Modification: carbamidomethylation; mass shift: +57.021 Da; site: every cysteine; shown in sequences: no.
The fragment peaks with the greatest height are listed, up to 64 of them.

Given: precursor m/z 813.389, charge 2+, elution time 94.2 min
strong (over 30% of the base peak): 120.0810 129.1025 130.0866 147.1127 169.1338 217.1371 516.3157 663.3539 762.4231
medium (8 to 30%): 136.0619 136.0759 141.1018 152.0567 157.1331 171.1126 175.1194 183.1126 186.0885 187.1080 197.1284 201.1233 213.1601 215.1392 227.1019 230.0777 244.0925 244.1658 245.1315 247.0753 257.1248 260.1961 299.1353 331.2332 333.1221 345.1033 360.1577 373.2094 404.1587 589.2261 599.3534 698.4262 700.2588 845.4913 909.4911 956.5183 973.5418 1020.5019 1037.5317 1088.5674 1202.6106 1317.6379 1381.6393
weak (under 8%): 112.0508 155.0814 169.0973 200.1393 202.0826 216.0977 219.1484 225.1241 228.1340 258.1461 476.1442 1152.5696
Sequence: LMDNDQFVM[Oxidation]GQALK [0.99]
Modifications: oxidation on M9; Molecular formula: C69H112N18O23S2; Monoisotopic mass: 1624.7589 Da; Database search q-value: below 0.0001; Species: Caenorhabditis elegans
Peak labels:
- 120.08: imm F
- 129.10: y1-H2O
- 130.09: y1-NH3
- 147.11: y1
- 186.09: int. GQ
- 202.08: int. DN-CO
- 216.10: int. DQ-CO
- 217.14: a2
- 230.08: int. DN
- 244.09: int. DQ
- 245.13: b2
- 247.08: int. MD
- 257.12: int. GQA
- 260.20: y2
- 331.23: y3
- 333.12: int. M[Oxidation]GQ
- 345.10: int. DND
- 360.16: b3
- 404.16: int. M[Oxidation]GQA
- 476.14: int. MDND
- 516.32: y5
- 589.23: b5
- 599.35: y6-CH4SO
- 663.35: y6
- 700.26: b6-NH3
- 762.42: y7
- 845.49: y8-CH4SO
- 909.49: y8
- 973.54: y9-CH4SO
- 1088.57: y10-CH4SO
- 1152.57: y10
- 1202.61: y11-CH4SO
- 1317.64: y12-CH4SO
- 1381.64: y12

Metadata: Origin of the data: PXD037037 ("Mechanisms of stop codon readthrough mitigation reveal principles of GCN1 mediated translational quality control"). Species in the dataset: Caenorhabditis elegans and Homo sapiens. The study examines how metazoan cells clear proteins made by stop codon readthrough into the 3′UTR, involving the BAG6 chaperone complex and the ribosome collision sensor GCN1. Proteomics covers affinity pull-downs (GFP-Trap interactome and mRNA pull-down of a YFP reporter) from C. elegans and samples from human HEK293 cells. Enzyme used for proteolysis: trypsin. Instrument and fragmentation method: Q Exactive HF, HCD.